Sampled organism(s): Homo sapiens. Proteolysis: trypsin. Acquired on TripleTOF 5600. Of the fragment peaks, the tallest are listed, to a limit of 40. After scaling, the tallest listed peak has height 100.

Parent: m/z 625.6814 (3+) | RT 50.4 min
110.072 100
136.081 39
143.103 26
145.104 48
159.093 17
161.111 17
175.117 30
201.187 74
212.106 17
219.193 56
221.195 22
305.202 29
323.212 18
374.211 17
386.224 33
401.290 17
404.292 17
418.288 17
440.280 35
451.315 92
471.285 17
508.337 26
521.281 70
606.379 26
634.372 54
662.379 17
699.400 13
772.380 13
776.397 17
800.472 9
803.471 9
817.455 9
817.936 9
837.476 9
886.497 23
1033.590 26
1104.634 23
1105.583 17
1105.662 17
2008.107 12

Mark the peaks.
175.117 y1 +R
401.290 y3 +II
886.497 y7
521.281 b2 +[iTRAQ8plex]-TD
634.372 b3 +L
386.224 b4(2+) +H
606.379 a3
110.072 imm(H)

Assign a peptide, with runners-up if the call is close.
[iTRAQ8plex]-TDLHAFENLEIIR
Conf.: almost certain, 99%

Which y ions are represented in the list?
y1, y3 and y7.